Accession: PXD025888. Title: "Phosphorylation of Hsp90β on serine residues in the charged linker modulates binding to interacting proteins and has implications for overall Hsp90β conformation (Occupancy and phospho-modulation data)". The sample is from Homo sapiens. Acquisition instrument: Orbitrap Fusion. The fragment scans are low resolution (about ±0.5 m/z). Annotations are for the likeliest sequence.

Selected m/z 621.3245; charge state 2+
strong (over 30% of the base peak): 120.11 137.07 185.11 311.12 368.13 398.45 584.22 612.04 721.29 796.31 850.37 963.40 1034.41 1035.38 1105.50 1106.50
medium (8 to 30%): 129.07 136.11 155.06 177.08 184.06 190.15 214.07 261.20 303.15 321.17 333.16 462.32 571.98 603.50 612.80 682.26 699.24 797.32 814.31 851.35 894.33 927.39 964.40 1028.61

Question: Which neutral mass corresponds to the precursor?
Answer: The calculation (m/z − 1.00728) × 2 returns 1240.634 Da.

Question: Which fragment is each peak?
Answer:
- y1, 185.11
- y3, 462.32
- y5, 721.29
- y6, 850.37
- y7, 963.40
- y8, 1034.41
- y9, 1105.50
- b8, 894.33
- b2-H2O, 190.15
- b3-H2O, 261.20
- prec-H2O 2+, 612.04
- immonium Y, 136.11
- y6 isotope, 851.35
- y7 isotope, 964.40
- y8 isotope, 1035.38
- y9 isotope, 1106.50

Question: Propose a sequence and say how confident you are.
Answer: K[+8.0142]AALEMQNYR[+10.0083]
P(correct): 99%
Alternative assignments: -

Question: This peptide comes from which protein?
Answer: Protein Smaug homolog 2 (SAMD4B, Q5PRF9), residues 537 to 546.

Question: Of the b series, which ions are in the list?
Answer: b8.

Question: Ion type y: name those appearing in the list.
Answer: y1, y3, y5, y6, y7, y8 and y9.